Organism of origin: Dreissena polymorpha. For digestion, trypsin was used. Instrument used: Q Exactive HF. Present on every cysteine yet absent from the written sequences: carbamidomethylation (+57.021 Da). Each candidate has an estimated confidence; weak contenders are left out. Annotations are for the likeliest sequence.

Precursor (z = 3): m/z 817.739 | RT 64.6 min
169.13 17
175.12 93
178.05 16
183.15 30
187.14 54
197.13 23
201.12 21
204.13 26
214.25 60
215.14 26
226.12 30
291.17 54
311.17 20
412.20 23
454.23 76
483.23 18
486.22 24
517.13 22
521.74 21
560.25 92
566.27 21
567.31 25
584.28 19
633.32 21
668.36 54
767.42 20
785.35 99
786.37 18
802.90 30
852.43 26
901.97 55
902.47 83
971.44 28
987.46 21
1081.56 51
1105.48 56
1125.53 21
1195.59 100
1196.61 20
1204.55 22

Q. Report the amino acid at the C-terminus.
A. K, lysine.

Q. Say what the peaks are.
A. 169.13 is int VP-CO | 187.14 is int TI-CO | 197.13 is int VP | 201.12 is int VT | 215.14 is int TI | 226.12 is int PGA | 291.17 is y3 | 412.20 is int PGAW | 454.23 is y4 | 483.23 is int PGAWA | 486.22 is b9^2+ | 521.74 is b10^2+ | 560.25 is b5 | 567.31 is y5 | 584.28 is int PGAWAT | 668.36 is y6 | 767.42 is y7 | 785.35 is b8 | 971.44 is b9 | 1081.56 is y10 | 1125.53 is b11-H2O | 1195.59 is y11

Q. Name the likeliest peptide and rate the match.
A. GCDKVPGAWATINGEQVTLYGSK (confident, 99%)